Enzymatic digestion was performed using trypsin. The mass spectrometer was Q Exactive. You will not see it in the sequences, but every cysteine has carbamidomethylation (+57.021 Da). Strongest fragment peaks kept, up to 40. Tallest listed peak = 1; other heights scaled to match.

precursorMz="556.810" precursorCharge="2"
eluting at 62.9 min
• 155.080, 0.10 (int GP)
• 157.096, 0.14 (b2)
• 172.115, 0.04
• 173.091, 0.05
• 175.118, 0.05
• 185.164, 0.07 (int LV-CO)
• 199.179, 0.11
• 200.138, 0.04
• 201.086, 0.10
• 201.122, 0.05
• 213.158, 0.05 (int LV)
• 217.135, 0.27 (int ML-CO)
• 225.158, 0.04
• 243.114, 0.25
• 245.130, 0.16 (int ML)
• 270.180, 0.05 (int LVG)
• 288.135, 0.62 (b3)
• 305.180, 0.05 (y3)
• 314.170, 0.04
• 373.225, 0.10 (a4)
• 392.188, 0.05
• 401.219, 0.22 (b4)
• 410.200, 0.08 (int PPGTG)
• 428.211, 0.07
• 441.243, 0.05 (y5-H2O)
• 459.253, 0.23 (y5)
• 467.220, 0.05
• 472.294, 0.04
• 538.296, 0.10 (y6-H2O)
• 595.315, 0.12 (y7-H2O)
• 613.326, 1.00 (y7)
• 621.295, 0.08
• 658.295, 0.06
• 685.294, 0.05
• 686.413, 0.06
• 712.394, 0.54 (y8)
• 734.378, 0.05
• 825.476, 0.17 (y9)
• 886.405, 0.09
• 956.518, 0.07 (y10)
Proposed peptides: {"GVMLVGPPGTGK": "99%"}
Modified residues: none
Chemical formula: C49H85N13O14S
Calculated monoisotopic mass: 1111.6060 Da
Matched intensity: 75%
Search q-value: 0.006
Measured neutral mass: 1111.605 Da